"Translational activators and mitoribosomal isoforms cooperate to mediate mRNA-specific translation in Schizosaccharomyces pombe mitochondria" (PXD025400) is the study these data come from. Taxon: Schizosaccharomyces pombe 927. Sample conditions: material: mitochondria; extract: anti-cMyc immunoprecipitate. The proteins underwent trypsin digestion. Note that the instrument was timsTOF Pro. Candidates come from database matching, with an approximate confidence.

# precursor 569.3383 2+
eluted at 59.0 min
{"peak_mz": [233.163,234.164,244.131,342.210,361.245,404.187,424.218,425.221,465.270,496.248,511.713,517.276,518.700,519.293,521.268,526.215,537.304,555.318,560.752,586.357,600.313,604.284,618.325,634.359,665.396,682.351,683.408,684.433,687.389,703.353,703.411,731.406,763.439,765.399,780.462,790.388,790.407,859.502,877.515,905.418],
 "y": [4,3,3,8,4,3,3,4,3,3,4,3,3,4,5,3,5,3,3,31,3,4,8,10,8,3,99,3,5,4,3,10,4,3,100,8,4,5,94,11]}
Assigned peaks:
y7 780.462
y6 683.408
y8 877.515
y5 586.357
int(PPPQTI) 634.359
y6-H2O 665.396
int(PPPPQT) 618.325
y6++ 342.210
int(PPQTI) 537.304
y8-H2O 859.502
a2 233.163
y3 361.245
y7-NH3 763.439
int(PPQT) 424.218
int(PPPPQ) 517.276
ID: IFPPPPQTIK [very high, 99%]
PTMs: none; Formula: C56H88N12O13; Intensity explained: 79%; Cleavages seen: 5 of 9; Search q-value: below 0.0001; Protein: Succinate dehydrogenase [ubiquinone] cytochrome b small subunit, mitochondrial (sdh4, Q9P7X0); Order not fixed by the main ion series: I1-F2, P6-Q7, T8-K10
Probable co-eluting peptide: SFDSVENWR (2+), giving y4 604.284, y5 703.353, y6 790.388, y7 905.418